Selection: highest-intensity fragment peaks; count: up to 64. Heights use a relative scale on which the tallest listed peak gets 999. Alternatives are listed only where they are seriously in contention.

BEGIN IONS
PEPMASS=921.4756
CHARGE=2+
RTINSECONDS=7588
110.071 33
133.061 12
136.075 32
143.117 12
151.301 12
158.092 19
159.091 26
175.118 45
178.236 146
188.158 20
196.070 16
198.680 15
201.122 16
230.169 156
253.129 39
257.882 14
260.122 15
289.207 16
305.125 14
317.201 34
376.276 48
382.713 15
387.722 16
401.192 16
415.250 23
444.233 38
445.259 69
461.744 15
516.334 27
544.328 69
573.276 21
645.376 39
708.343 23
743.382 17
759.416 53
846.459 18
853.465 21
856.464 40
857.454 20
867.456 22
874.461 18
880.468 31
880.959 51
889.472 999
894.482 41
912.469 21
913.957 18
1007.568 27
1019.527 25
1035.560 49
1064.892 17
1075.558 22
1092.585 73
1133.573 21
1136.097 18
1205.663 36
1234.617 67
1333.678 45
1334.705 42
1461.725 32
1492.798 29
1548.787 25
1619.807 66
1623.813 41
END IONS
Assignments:
* 175.12 = y1
* 317.20 = b1
* 445.26 = b2
* 544.33 = b3
* 645.38 = b4
* 759.42 = b5
* 1035.56 = b7
* 1092.59 = b8
* 1205.66 = b9
* 1334.71 = b10
* 158.09 = y1-NH3
* 305.13 = y2-NH3
* 444.23 = y3-CH4SO
* 573.28 = y4-CH4SO
* 743.38 = y6-CH4SO
* 856.46 = y7-CH4SO
* 1019.53 = y8-CH4SO
* 1133.57 = y9-CH4SO
* 1234.62 = y10-CH4SO
* 1333.68 = y11-CH4SO
* 1075.56 = b8-NH3
* 289.21 = a1
* 516.33 = a3
* 1007.57 = a7
* 889.47 = parent-CH4SO++
* 912.47 = parent-H2O++
* 136.08 = imm Y
* 159.09 = imm W
* 230.17 = tag ion
Possible peptides:
* (+229.16)-SQVTNYLGIEWM(+15.99)R [confident]
Molecular formula: C79[13C]4H129N20[15N]O24S | Calculated monoisotopic mass: 1840.9345 Da | Backbone bonds with an ion: 10 of 12 | Precursor neutral mass: 1840.937 Da

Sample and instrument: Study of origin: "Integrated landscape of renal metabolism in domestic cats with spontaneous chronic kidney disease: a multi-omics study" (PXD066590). The biological source of the sample is Felis catus. The digest was prepared with trypsin. The instrument was Orbitrap Fusion Lumos.